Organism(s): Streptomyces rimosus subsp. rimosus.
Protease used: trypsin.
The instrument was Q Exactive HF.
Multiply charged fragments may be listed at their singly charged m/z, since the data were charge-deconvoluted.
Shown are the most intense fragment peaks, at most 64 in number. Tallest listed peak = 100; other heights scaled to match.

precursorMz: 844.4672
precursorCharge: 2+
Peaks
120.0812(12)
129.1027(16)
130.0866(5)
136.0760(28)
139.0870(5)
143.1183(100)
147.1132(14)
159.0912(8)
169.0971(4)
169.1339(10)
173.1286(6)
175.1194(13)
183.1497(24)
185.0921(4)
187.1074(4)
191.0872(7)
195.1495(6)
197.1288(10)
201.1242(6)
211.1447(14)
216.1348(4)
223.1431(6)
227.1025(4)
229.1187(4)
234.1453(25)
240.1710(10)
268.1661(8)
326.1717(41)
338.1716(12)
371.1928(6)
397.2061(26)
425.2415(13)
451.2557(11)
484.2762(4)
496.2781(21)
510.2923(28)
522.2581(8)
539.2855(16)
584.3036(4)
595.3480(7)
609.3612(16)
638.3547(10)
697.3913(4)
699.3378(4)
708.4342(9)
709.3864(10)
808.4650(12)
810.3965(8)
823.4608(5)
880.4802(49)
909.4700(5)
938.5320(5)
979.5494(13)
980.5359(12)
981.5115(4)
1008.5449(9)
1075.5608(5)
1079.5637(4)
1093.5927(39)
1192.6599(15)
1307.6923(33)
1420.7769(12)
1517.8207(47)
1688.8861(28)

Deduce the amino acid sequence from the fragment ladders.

The precursor appears at m/z 844.4672 with charge 2+; its neutral mass is 1686.920 Da.

Series: y; read from: C-terminus; start: water plus a proton (19.018):
y1 147.1132: +128.0954 = K
y2 234.1453: +87.0321 = S
y3 397.2061: +163.0608 = Y
y4 510.2923: +113.0862 = L/I
y5 609.3612: +99.0689 = V
y6 708.4342: +99.0730 = V
y7 823.4608: +115.0266 = D
y8 880.4802: +57.0194 = G
y9 979.5494: +99.0692 = V
y10 1093.5927: +114.0433 = N
y11 1192.6599: +99.0672 = V
y12 1307.6923: +115.0324 = D
y13 1420.7769: +113.0846 = L/I
y14 1517.8207: +97.0438 = P
What remains between the final y ion and the whole peptide (MH+)? 170.11 = L/I with the terminal +57.02

With a proton (1.007) as the starting point, the b ladder from the N-terminus reads:
b? 268.1661: +267.1588 = a stretch of undetermined residues
b? 496.2781: +228.1120 = a gap that could be D + L/I, or E + V, or M + P
b? 595.3480: +99.0699 = V
b? 709.3864: +114.0384 = N
b? 808.4650: +99.0786 = V
b? 1079.5637: +271.0987 = a stretch of undetermined residues

The peptide in the match is (cam)-LPLDVNVGDVVLYSK, at 1686.919 Da by calculation. Telling L from I takes more than these masses.

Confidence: high, 85%
Explained peaks:
| m/z | ion |
|---|---|
| 129.1027 | y1-H2O |
| 130.0866 | y1-NH3 |
| 136.0760 | imm(Y) |
| 143.1183 | a1 |
| 147.1132 | y1 |
| 183.1497 | internal PL-CO |
| 201.1242 | internal LD-CO |
| 211.1447 | internal PL |
| 216.1348 | y2-H2O |
| 229.1187 | internal LD |
| 234.1453 | y2 |
| 240.1710 | a2 |
| 268.1661 | b2 |
| 326.1717 | internal PLD |
| 371.1928 | internal VGDV |
| 397.2061 | y3 |
| 425.2415 | internal PLDV |
| 496.2781 | b4 |
| 510.2923 | y4 |
| 539.2855 | internal PLDVN |
| 595.3480 | b5 |
| 609.3612 | y5 |
| 638.3547 | internal PLDVNV |
| 708.4342 | y6 |
| 709.3864 | b6 |
| 808.4650 | b7 |
| 823.4608 | y7 |
| 880.4802 | y8 |
| 979.5494 | y9 |
| 1079.5637 | b10 |
| 1093.5927 | y10 |
| 1192.6599 | y11 |
| 1307.6923 | y12 |
| 1420.7769 | y13 |
| 1517.8207 | y14 |